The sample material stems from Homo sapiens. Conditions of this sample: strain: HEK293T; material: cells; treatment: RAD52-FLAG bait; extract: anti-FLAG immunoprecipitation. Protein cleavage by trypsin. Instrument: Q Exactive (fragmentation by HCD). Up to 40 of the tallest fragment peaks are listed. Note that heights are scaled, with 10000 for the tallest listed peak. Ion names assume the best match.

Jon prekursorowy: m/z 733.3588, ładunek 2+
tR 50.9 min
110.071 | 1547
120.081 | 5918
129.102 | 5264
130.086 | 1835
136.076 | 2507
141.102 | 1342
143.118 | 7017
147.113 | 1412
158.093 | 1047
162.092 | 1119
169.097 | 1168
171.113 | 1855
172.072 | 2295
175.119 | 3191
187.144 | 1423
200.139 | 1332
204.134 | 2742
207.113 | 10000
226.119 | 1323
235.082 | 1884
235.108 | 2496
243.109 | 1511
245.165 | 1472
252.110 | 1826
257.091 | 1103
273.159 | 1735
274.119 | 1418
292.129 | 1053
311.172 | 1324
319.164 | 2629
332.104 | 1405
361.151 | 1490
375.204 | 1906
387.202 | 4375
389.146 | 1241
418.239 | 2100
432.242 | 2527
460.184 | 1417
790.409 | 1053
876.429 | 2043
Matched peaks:
120.081 Imm-F
129.102 y1-H2O
130.086 y1-NH3
147.113 y1
207.113 a2
235.108 b2
243.109 GNA internal
274.119 b3-H2O
292.129 b3
319.164 y2
332.104 GNC(cam) internal
389.146 b4-NH3
432.242 y3
460.184 b5-NH3
876.429 y7
Possible sequences:
1. SFGNALGNC(cam)ILD(cam)K	likely, 75%
Measured neutral mass: 1464.703 Da